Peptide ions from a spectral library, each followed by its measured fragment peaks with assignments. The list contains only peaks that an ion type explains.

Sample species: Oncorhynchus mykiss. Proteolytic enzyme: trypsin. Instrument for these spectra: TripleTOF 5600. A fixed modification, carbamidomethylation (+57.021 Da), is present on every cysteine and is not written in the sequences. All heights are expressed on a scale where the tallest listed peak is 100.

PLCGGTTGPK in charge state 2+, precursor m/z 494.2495
777.353; 100 = y8 / 617.331; 36 = y7 / 890.425; 36 = y9 / 244.166; 20 = y2 / 301.187; 15 = y3 /
211.145; 10 = b2 / 445.723; 10 = y9++ / 560.310; 10 = y6 / 669.310; 10 = b7-H2O
ID confidence: almost certain

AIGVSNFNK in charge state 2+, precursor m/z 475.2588
765.389; 100 = y7 / 609.294; 25 = y5 / 708.365; 7 = y6 / 261.156; 6 = y2 / 242.150; 6 = b3 /
748.370; 3 = y7-NH3 / 408.223; 2 = y3 / 505.242; 2 = y4-NH3 / 439.739; 2 = y8++ / 747.371; 2 = y7-H2O /
244.129; 1 = y2-NH3 / 592.267; 1 = y5-NH3 / 466.246; 1 = parent-H2O++ / 463.191; 1 = int. SNFN / 878.477; 1 = y8
ID confidence: almost certain